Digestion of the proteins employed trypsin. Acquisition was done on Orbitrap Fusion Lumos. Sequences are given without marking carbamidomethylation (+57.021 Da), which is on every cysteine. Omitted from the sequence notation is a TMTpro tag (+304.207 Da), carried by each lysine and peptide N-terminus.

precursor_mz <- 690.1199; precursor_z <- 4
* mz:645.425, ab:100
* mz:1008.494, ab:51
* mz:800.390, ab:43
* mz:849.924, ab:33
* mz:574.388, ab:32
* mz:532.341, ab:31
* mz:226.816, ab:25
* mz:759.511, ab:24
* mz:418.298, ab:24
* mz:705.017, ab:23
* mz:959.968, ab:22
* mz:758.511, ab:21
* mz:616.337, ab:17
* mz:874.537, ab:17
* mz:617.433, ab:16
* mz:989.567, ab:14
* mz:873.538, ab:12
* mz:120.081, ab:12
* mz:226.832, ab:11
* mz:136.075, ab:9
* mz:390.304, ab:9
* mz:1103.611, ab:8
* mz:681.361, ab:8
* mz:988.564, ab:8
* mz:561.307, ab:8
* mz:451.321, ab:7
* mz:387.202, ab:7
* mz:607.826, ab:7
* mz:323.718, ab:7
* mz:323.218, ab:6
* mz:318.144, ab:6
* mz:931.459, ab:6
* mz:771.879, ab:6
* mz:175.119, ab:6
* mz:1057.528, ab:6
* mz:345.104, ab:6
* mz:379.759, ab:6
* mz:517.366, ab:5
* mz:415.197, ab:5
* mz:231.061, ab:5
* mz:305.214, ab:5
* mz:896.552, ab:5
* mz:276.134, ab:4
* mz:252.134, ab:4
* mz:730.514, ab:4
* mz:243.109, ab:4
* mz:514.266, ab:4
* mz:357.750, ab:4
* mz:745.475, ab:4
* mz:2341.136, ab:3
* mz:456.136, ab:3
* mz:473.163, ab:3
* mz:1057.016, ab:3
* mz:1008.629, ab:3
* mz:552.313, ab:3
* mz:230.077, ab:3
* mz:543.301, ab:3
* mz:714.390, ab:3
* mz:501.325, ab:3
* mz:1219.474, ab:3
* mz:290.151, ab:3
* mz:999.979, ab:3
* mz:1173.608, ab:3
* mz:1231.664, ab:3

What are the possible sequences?
LVGAPPGYVGYEEGGYLTEAVRR, 99%

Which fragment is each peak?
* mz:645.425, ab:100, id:b4
* mz:1008.494, ab:51, id:y18 2+
* mz:800.390, ab:43, id:y14 2+
* mz:849.924, ab:33, id:y15 2+
* mz:574.388, ab:32, id:b3
* mz:532.341, ab:31, id:n/a
* mz:226.816, ab:25, id:n/a
* mz:759.511, ab:24, id:n/a
* mz:418.298, ab:24, id:b1
* mz:705.017, ab:23, id:y19 3+
* mz:959.968, ab:22, id:y17 2+
* mz:758.511, ab:21, id:n/a
* mz:616.337, ab:17, id:n/a
* mz:874.537, ab:17, id:n/a
* mz:617.433, ab:16, id:a4
* mz:989.567, ab:14, id:n/a
* mz:873.538, ab:12, id:n/a
* mz:120.081, ab:12, id:n/a
* mz:226.832, ab:11, id:n/a
* mz:136.075, ab:9, id:imm. Y
* mz:390.304, ab:9, id:a1
* mz:1103.611, ab:8, id:n/a
* mz:681.361, ab:8, id:n/a
* mz:988.564, ab:8, id:n/a
* mz:561.307, ab:8, id:y10 2+
* mz:451.321, ab:7, id:n/a
* mz:387.202, ab:7, id:n/a
* mz:607.826, ab:7, id:n/a
* mz:323.718, ab:7, id:n/a
* mz:323.218, ab:6, id:n/a
* mz:318.144, ab:6, id:int(PGY)
* mz:931.459, ab:6, id:y16 2+
* mz:771.879, ab:6, id:y13 2+
* mz:175.119, ab:6, id:y1
* mz:1057.528, ab:6, id:n/a
* mz:345.104, ab:6, id:n/a
* mz:379.759, ab:6, id:n/a
* mz:517.366, ab:5, id:b2
* mz:415.197, ab:5, id:int(PPGY)
* mz:231.061, ab:5, id:n/a
* mz:305.214, ab:5, id:cleaved tag
* mz:896.552, ab:5, id:b7
* mz:276.134, ab:4, id:n/a
* mz:252.134, ab:4, id:int(PPG)
* mz:730.514, ab:4, id:n/a
* mz:243.109, ab:4, id:n/a
* mz:514.266, ab:4, id:int(PPGYV)
* mz:357.750, ab:4, id:n/a
* mz:745.475, ab:4, id:n/a
* mz:2341.136, ab:3, id:n/a
* mz:456.136, ab:3, id:n/a
* mz:473.163, ab:3, id:n/a
* mz:1057.016, ab:3, id:y19 2+
* mz:1008.629, ab:3, id:n/a
* mz:552.313, ab:3, id:n/a
* mz:230.077, ab:3, id:n/a
* mz:543.301, ab:3, id:n/a
* mz:714.390, ab:3, id:y6-NH3
* mz:501.325, ab:3, id:y4
* mz:1219.474, ab:3, id:n/a
* mz:290.151, ab:3, id:n/a
* mz:999.979, ab:3, id:y18-NH3 2+
* mz:1173.608, ab:3, id:n/a
* mz:1231.664, ab:3, id:n/a

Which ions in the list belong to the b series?
b1, b2, b3, b4 and b7.

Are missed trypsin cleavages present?
No cut occurred after R22, so the count is 1.

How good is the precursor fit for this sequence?
The deviation from the calculated m/z of 690.1187 is +1.7 ppm.